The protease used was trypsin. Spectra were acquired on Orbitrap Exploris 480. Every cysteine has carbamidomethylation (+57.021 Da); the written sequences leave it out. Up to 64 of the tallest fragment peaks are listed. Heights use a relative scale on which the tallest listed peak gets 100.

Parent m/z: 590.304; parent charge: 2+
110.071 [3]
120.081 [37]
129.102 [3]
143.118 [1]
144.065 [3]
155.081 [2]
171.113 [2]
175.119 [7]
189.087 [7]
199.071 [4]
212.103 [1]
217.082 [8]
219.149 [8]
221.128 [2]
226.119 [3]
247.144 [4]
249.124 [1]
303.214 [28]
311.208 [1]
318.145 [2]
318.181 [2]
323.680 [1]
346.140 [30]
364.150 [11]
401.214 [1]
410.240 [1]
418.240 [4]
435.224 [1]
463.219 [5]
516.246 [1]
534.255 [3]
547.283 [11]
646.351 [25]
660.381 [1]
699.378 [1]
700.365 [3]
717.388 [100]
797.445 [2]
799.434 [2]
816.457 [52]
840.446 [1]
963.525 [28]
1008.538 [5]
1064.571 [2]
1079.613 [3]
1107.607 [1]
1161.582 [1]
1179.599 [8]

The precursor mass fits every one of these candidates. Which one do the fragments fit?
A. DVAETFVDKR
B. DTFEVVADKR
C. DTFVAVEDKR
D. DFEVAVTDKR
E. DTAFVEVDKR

Candidate C.

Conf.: 0.99
Fragment annotation:
- 717.388: y(6)
- 816.457: y(7)
- 120.081: immonium F
- 346.140: b(3)-H2O
- 963.525: y(8)
- 303.214: y(2)
- 646.351: y(5)
- 364.150: b(3)
- 547.283: y(4)
- 217.082: b(2)
- 219.149: int(FV-CO)
- 1179.599: precursor
- 175.119: y(1)
- 189.087: a(2)
- 463.219: b(4)
- 199.071: b(2)-H2O
- 247.144: int(FV)
- 418.240: y(3)
- 700.365: y(6)-NH3
- 534.255: b(5)
- 1064.571: y(9)
- 171.113: int(VA)
- 318.181: int(FVA)
- 799.434: y(7)-NH3
- 221.128: int(TF-CO)
- 249.124: int(TF)
- 516.246: b(5)-H2O
- 435.224: a(4)
- 143.118: int(VA-CO)
- 401.214: y(3)-NH3
- 699.378: y(6)-H2O
- 323.680: y(5)++